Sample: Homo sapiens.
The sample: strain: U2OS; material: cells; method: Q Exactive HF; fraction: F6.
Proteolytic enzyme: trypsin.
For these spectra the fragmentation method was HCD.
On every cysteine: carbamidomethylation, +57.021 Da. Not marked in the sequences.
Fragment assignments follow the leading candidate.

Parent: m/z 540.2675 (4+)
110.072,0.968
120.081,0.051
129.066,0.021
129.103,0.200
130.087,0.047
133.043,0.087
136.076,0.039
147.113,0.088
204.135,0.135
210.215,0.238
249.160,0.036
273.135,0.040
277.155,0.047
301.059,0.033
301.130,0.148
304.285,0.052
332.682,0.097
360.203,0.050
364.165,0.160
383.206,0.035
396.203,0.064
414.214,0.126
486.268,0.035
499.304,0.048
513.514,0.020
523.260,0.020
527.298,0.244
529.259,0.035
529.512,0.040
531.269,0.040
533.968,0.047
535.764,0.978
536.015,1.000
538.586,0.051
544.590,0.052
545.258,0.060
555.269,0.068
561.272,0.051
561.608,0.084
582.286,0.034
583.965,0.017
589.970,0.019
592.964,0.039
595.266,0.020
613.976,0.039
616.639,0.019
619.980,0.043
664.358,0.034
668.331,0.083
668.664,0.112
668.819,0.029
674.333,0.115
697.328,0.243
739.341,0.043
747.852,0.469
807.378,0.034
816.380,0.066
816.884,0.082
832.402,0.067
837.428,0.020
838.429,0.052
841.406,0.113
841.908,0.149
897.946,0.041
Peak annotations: 147.113 (y1 +K) | 204.135 (y2 +G) | 364.165 (y3 +C) | 668.819 (y11^2) | 697.328 (y12^2 +G) | 747.852 (y13^2 +T) | 816.380 (y14^2 +H) | 544.590 (y14^3) | 582.286 (y15^3 +I) | 619.980 (y16^3 +L) | 674.333 (y17^3 +Y) | 301.130 (b2 +HY) | 414.214 (b3 +L) | 527.298 (b4 +I) | 664.358 (b5 +H) | 332.682 (b5^2) | 383.206 (b6^2 +T) | 523.260 (b13^3) | 841.406 (b14^2 +N) | 561.272 (b14^3) | 897.946 (b15^2 +I) | 129.103 (y1-18) | 130.087 (y1-17) | 739.341 (y13-17^2) | 807.378 (y14-18^2) | 396.203 (b3-18) | 832.402 (b14-18^2) | 273.135 (a2) | 499.304 (a4) | 535.764 (precursor-18^4) | 536.015 (precursor-17^4) | 249.160 (YL-28 internal) | 277.155 (YL internal) | 110.072 (imm. H) | 120.081 (imm. F) | 133.043 (imm. C(cam)) | 136.076 (imm. Y) | 561.608 (b14^3 iso1) | 816.884 (y14^2 iso1) | 841.908 (b14^2 iso1)
ID: HYLIHTGQRPFGCNICGK
Match probability: 99%
Alternatives: -
PTMs: only the fixed ones; Molecular formula: C94H144N30O25S2; Precursor mass error: +2.2 ppm; Intensity explained: 84%; Bond coverage: 12 of 17; Species: Homo sapiens